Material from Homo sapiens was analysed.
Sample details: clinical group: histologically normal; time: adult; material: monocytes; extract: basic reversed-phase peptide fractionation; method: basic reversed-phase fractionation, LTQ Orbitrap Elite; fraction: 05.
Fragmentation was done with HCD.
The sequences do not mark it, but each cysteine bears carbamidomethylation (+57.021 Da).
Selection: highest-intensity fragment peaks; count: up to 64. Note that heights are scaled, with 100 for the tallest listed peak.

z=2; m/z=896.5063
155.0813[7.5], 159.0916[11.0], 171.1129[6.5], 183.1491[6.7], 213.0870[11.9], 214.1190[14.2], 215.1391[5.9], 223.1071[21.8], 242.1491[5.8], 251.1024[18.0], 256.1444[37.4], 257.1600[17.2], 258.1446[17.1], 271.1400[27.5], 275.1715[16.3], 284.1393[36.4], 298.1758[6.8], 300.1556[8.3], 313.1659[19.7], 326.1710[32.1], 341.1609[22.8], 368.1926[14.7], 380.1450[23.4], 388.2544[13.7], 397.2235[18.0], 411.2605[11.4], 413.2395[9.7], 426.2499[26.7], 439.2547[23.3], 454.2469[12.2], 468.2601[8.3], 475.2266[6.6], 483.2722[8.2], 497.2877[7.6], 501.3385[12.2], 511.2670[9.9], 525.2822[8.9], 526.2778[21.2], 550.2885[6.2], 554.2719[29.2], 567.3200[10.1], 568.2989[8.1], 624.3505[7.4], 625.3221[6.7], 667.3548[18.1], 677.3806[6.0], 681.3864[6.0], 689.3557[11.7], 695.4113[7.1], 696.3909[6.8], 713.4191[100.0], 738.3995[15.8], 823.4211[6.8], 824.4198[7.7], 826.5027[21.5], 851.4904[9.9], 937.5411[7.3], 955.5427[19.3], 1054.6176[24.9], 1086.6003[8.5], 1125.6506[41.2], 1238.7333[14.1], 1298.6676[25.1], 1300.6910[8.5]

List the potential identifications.
[Carbamyl]-GLGPWLAVEIPDLIQK
How sure: 99%

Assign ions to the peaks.
275.1715 → y2
388.2544 → y3
501.3385 → y4
713.4191 → y6
826.5027 → y7
955.5427 → y8
1054.6176 → y9
1125.6506 → y10
1238.7333 → y11
214.1190 → b2
271.1400 → b3
368.1926 → b4
554.2719 → b5
667.3548 → b6
738.3995 → b7
257.1600 → y2-H2O
258.1446 → y2-NH3
695.4113 → y6-H2O
696.3909 → y6-NH3
937.5411 → y8-H2O
526.2778 → a5
155.0813 → int(GP)
171.1129 → int(LG)
213.0870 → int(PD)
242.1491 → int(IQ)
256.1444 → int(PW-CO)
284.1393 → int(PW)
300.1556 → int(AVE)
326.1710 → int(IPD)
341.1609 → int(GPW)
397.2235 → int(PWL)
413.2395 → int(LAVE)
439.2547 → int(VEIP)
454.2469 → int(LGPW)
468.2601 → int(PWLA)
159.0916 → imm W